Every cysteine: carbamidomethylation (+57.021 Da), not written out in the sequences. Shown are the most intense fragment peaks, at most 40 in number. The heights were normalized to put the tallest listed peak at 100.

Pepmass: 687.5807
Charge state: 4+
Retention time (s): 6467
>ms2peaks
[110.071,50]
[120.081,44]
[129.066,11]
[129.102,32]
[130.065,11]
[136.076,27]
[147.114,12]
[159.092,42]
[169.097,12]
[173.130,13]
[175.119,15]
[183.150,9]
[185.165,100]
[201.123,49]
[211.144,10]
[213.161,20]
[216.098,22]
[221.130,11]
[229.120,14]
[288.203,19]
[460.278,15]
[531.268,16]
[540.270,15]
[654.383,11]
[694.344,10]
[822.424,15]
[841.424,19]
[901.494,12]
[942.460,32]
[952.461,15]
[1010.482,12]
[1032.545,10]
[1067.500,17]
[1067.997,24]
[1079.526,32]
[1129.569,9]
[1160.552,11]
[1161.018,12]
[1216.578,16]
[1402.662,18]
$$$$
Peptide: IVTNWDDMEKIWHHTFYNELR, probability 0.99
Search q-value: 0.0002
Precursor neutral mass: 2746.294 Da
Interpreted peaks: y1+ +R at 175.12, y2+ +L at 288.20, y5+ +YNE at 694.34, y6+ +F at 841.42, y7+ +T at 942.46, y8+ +H at 1079.53, y8++ at 540.27, y9+ +H at 1216.58, y10+ +W at 1402.66, y12++ +KI at 822.42, y14++ +ME at 952.46, y16++ +DD at 1067.50, y17++ +W at 1160.55, b2+ +IV at 213.16, y8-H2O++ at 531.27, a2+ at 185.17, int. VT-CO at 173.13, int. VT at 201.12, int. TN at 216.10, imm(H) at 110.07, imm(F) at 120.08, imm(Y) at 136.08, imm(W) at 159.09, y16++ iso1 at 1068.00

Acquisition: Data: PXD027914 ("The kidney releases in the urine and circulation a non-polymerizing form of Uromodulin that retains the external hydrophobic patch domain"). Taxonomy: Homo sapiens. Recorded for this sample: material: urine; method: Orbitrap Exploris 480, FAIMS 3 compensation voltages, 180 min gradient. The digestion used trypsin. Fragmentation was carried out by HCD.